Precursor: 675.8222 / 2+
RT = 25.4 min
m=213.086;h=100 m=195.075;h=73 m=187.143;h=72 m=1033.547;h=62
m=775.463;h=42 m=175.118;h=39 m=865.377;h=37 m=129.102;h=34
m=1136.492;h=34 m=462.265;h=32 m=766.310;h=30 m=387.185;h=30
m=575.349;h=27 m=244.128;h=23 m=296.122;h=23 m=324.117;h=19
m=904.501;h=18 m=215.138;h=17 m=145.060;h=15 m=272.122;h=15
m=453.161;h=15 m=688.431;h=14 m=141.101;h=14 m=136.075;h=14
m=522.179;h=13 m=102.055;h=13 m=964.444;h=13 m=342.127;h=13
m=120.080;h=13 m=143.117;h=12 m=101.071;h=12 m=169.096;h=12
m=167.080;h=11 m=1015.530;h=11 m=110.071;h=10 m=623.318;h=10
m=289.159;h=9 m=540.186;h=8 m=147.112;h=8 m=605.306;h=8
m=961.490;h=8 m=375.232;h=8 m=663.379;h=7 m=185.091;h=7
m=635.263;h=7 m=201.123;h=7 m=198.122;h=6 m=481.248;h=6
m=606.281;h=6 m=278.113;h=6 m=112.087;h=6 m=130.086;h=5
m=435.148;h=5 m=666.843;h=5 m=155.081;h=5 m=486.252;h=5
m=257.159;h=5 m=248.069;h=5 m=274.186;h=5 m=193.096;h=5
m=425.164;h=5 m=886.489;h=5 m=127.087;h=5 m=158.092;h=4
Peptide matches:
1. TID(cam)VVC(cam)TSENR (prob. 90%)
Mods: carbamidomethylation on D3 and carbamidomethylation on C6
Elemental formula: C53H91N17O22S
Precursor mass error: +3.9 ppm
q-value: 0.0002
Precursor neutral mass: 1349.630 Da
Order not shown by the fragments: T1-I2, T7-E9
Matched peaks: 102.06 [imm. E]; 112.09 [imm. R-NH3]; 158.09 [y(1)-NH3]; 175.12 [y(1)]; 187.14 [a(2)]; 215.14 [b(2)]; 289.16 [y(2)]; 387.19 [b(3)]; 486.25 [b(4)]; 606.28 [y(5)]; 766.31 [y(6)]; 865.38 [y(7)]; 964.44 [y(8)]; 1136.49 [y(9)]

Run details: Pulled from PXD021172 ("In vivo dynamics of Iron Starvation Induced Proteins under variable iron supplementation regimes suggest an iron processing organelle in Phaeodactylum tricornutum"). Sample source (organism): Phaeodactylum tricornutum. Sample details: material: cells. Digestion protease: trypsin. Run on Q Exactive Plus.